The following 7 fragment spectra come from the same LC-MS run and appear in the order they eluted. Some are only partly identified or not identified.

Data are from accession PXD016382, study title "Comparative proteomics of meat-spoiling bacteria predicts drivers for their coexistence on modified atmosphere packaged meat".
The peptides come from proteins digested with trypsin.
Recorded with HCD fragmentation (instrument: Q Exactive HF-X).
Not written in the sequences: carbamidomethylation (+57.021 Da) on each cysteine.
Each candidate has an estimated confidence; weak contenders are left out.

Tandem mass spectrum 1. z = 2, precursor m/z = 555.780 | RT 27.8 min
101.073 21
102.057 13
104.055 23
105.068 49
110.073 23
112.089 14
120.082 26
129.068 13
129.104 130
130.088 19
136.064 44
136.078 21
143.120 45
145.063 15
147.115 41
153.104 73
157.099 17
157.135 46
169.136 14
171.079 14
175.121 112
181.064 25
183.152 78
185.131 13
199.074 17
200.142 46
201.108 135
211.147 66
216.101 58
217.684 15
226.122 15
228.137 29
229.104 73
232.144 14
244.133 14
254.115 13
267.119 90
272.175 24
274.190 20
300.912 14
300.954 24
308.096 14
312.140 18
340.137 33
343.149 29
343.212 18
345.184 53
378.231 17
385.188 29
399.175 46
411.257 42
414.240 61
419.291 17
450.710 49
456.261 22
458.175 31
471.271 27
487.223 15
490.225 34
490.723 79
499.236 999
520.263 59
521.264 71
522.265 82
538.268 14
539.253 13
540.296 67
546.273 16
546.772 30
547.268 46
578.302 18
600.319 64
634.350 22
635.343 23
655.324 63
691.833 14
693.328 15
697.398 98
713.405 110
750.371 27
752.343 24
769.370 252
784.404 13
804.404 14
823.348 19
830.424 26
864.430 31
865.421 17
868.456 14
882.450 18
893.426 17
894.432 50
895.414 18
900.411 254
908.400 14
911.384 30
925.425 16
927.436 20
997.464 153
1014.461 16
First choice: IPMNDEHVR
Posterior probability: 0.99
What each peak is: 175.121 is y1, 274.190 is y2, 411.257 is y3, 540.296 is y4, 655.324 is y5, 769.370 is y6, 385.188 is y6^2+, 900.411 is y7, 450.710 is y7^2+, 997.464 is y8, 499.236 is y8^2+, 211.147 is b2, 752.343 is y6-NH3, 490.723 is y8-NH3^2+, 183.152 is a2, 546.772 is precursor-H2O^2+, 547.268 is precursor-NH3^2+, 201.108 is internal-PM-CO, 229.104 is internal-PM, 343.149 is internal-PMN, 458.175 is internal-PMND, 102.057 is Imm-E, 104.055 is Imm-M, 110.073 is Imm-H, 112.089 is Imm-R-NH3

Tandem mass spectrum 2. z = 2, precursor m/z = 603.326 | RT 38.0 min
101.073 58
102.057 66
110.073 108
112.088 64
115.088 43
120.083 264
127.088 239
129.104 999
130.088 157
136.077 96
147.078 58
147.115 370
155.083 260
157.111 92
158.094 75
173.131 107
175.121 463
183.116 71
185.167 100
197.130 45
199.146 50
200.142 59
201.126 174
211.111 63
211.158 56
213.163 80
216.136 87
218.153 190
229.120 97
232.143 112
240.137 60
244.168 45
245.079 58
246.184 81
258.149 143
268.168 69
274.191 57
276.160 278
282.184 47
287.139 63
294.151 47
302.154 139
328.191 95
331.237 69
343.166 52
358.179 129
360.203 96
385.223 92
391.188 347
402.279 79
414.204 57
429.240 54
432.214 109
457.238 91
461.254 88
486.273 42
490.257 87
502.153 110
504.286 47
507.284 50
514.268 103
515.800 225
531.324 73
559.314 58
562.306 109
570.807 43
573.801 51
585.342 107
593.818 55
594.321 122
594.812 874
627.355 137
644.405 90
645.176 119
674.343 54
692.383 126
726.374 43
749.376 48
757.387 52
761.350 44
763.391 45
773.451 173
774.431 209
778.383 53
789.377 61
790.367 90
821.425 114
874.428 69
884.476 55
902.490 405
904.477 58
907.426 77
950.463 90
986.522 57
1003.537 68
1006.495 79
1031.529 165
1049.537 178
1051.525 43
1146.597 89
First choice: RVEELFQER
Posterior probability: 0.99
What each peak is: 175.121 is y1, 692.383 is y5, 821.425 is y6, 950.463 is y7, 1049.537 is y8, 385.223 is b3, 514.268 is b4, 627.355 is b5, 774.431 is b6, 902.490 is b7, 1031.529 is b8, 157.111 is y1-H2O, 158.094 is y1-NH3, 287.139 is y2-NH3, 757.387 is b6-NH3, 884.476 is b7-H2O, 486.273 is a4, 1003.537 is a8, 594.321 is precursor-H2O^2+, 594.812 is precursor-NH3^2+, 101.073 is Imm-Q, 102.057 is Imm-E, 112.088 is Imm-R-NH3, 120.083 is Imm-F
Probably mixed in: VTVEEVNAAM(+15.99)K [z=2] - 147.115 is y1, 201.126 is b2, 294.151 is y2, 429.240 is b4, 778.383 is y7, 907.426 is y8, 1006.495 is y9

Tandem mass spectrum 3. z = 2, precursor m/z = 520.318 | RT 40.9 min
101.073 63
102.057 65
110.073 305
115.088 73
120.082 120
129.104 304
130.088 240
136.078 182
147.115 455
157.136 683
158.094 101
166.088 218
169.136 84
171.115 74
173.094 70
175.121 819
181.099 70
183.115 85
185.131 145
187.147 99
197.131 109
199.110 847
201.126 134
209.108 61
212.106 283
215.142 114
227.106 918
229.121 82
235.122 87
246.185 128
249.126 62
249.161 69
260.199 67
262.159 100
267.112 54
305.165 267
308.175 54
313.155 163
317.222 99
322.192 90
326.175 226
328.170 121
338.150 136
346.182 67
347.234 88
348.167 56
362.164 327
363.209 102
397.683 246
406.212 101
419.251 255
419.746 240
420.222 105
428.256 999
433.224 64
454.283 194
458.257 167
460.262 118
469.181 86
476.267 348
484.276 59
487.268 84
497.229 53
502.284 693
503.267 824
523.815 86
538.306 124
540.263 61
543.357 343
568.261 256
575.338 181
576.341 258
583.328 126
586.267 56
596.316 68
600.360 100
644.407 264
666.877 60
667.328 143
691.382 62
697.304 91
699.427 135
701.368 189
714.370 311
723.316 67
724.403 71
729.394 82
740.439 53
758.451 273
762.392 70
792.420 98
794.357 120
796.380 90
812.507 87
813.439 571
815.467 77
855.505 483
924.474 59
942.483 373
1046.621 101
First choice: AIPNTPVSIK
Posterior probability: 0.99
What each peak is: 147.115 is y1, 260.199 is y2, 347.234 is y3, 543.357 is y5, 644.407 is y6, 758.451 is y7, 855.505 is y8, 428.256 is y8^2+, 185.131 is b2, 129.104 is y1-H2O, 130.088 is y1-NH3, 740.439 is y7-H2O, 419.251 is y8-H2O^2+, 419.746 is y8-NH3^2+, 157.136 is a2, 313.155 is internal-PNT, 596.316 is internal-PNTPVS

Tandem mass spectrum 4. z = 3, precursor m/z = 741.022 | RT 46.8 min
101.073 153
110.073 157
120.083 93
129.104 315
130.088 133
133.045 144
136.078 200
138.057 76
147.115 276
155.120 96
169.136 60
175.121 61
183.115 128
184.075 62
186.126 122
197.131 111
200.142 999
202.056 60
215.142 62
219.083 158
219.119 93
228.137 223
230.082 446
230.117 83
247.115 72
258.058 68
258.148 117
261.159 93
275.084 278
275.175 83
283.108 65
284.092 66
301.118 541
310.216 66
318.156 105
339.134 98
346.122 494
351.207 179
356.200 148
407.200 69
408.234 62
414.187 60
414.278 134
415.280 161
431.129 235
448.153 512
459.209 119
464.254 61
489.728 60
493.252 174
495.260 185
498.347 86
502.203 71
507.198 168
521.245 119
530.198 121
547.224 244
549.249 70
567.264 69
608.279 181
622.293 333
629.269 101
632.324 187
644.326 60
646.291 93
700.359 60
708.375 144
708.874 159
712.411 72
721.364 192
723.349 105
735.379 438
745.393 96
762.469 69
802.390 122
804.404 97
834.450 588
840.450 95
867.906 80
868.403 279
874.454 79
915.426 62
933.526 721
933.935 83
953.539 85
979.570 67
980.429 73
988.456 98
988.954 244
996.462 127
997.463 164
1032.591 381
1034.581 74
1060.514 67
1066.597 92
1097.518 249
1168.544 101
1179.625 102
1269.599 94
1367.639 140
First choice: NIQMMHVGSYADEIHSFNK
Posterior probability: 0.75
Lower-ranked matches: NLQMMHVGSYADEIHSFNK [0.20]
The I/L forms fit the peaks equally well.
What each peak is, assuming the first: 147.115 is y1, 261.159 is y2, 408.234 is y3, 495.260 is y4, 632.324 is y5, 874.454 is y7, 1060.514 is y9, 1367.639 is y12, 802.390 is y14^2+, 867.906 is y15^2+, 997.463 is y17^2+, 228.137 is b2, 356.200 is b3, 129.104 is y1-H2O, 130.088 is y1-NH3, 988.456 is y17-H2O^2+, 988.954 is y17-NH3^2+, 608.279 is b11-NH3^2+, 200.142 is a2, 101.073 is Imm-Q, 110.073 is Imm-H, 120.083 is Imm-F, 136.078 is Imm-Y
Probably mixed in: DNAM(+15.99)VVVITNMEK [z=2] - 230.082 is b2, 301.118 is b3, 407.200 is y3, 448.153 is b4, 521.245 is y4, 547.224 is b5, 622.293 is y5, 646.291 is b6, 735.379 is y6, 834.450 is y7, 933.526 is y8, 1032.591 is y9, 1179.625 is y10

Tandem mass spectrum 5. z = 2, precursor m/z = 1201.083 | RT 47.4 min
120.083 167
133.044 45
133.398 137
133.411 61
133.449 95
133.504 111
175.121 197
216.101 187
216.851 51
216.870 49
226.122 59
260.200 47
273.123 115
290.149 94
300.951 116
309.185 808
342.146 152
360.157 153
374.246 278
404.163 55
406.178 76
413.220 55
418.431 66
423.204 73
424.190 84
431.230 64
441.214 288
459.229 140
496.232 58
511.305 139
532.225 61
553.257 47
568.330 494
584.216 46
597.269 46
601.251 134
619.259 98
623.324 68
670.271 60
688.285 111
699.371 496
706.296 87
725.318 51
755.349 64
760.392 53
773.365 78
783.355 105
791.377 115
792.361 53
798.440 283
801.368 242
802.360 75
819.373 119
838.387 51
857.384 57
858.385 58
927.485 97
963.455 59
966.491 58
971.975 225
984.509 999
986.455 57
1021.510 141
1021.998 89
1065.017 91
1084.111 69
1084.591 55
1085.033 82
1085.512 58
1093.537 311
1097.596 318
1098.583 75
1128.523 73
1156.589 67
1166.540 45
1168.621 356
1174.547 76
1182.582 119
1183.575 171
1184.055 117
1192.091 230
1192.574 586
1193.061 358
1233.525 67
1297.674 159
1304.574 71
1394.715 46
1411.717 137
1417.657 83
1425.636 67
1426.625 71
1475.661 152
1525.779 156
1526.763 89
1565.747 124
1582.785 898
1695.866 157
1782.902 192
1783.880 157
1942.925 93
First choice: SQGSVCSIGNNEAIGEVMGHNLK
Posterior probability: 0.99
What each peak is: 260.200 is y2, 374.246 is y3, 511.305 is y4, 568.330 is y5, 699.371 is y6, 798.440 is y7, 927.485 is y8, 984.509 is y9, 1097.596 is y10, 1168.621 is y11, 1297.674 is y12, 1411.717 is y13, 1525.779 is y14, 1582.785 is y15, 1695.866 is y16, 1782.902 is y17, 1942.925 is y18, 971.975 is y18^2+, 1021.510 is y19^2+, 1065.017 is y20^2+, 1093.537 is y21^2+, 216.101 is b2, 273.123 is b3, 360.157 is b4, 459.229 is b5, 619.259 is b6, 706.296 is b7, 819.373 is b8, 1233.525 is b12, 1304.574 is b13, 1417.657 is b14, 966.491 is y9-H2O, 1565.747 is y15-NH3, 963.455 is y18-NH3^2+, 1085.033 is y21-NH3^2+, 342.146 is b4-H2O, 441.214 is b5-H2O, 601.251 is b6-H2O, 688.285 is b7-H2O, 801.368 is b8-H2O, 802.360 is b8-NH3, 858.385 is b9-H2O, 431.230 is a5, 1192.091 is precursor-H2O^2+, 1192.574 is precursor-NH3^2+, 404.163 is internal-GSVC, 133.044 is Imm-C(cam)

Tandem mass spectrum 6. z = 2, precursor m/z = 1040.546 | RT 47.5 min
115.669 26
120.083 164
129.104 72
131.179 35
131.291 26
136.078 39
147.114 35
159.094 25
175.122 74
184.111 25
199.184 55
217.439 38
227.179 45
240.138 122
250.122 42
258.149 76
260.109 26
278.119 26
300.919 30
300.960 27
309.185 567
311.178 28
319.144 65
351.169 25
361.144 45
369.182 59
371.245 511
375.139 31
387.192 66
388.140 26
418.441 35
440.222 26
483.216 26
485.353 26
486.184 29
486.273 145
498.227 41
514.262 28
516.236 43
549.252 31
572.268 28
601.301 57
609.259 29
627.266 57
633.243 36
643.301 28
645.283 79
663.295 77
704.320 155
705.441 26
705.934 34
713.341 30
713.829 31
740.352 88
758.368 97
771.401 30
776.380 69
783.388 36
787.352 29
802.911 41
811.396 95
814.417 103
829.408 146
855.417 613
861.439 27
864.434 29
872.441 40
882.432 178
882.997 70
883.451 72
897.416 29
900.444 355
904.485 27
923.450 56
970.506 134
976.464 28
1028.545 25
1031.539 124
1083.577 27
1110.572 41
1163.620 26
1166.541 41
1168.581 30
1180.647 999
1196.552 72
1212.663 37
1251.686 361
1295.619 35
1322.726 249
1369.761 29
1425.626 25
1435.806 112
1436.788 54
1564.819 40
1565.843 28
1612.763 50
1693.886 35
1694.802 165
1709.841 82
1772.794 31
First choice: EKEEELAAPIGVNVDDPVR
Posterior probability: 0.99
What each peak is: 175.122 is y1, 371.245 is y3, 486.273 is y4, 601.301 is y5, 814.417 is y7, 970.506 is y9, 1180.647 is y11, 1251.686 is y12, 1322.726 is y13, 1435.806 is y14, 1693.886 is y16, 258.149 is b2, 387.192 is b3, 516.236 is b4, 645.283 is b5, 758.368 is b6, 829.408 is b7, 900.444 is b8, 1110.572 is b10, 1709.841 is b16, 855.417 is b16^2+, 1163.620 is y11-NH3, 240.138 is b2-H2O, 369.182 is b3-H2O, 498.227 is b4-H2O, 627.266 is b5-H2O, 740.352 is b6-H2O, 811.396 is b7-H2O, 882.432 is b8-H2O, 872.441 is a8, 1031.539 is precursor-H2O^2+, 388.140 is internal-EEE
Probably mixed in: LIGSPPGYVGYDEGGQLTEK [z=2] - 147.114 is y1, 227.179 is b2, 861.439 is y8, 976.464 is y9, 1196.552 is y11, 1295.619 is y12, 1612.763 is y15

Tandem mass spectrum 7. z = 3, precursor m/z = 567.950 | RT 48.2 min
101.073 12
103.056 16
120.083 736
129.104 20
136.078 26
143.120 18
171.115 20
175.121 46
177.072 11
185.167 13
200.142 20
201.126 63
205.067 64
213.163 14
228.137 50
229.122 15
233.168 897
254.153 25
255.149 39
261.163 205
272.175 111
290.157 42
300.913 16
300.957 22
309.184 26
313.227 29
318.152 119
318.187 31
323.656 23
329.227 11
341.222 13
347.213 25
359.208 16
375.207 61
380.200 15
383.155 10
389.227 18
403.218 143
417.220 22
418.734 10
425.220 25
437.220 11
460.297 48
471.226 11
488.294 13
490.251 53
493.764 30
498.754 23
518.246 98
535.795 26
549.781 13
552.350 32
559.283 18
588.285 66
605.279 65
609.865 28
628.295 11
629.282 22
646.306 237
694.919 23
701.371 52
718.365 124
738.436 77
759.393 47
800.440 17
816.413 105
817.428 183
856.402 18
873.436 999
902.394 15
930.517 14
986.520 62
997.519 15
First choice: MNHYVEQVLYYSR
Posterior probability: 0.90
What each peak is: 175.121 is y1, 425.220 is y3, 588.285 is y4, 701.371 is y5, 800.440 is y6, 383.155 is b3, 902.394 is b7, 101.073 is Imm-Q, 136.078 is Imm-Y
Probably mixed in: FLGGIQDMPR [z=2] - 261.163 is b2, 272.175 is y2, 318.187 is b3, 375.207 is b4, 403.218 is y3, 488.294 is b5, 518.246 is y4, 646.306 is y5, 759.393 is y6, 816.413 is y7, 873.436 is y8, 986.520 is y9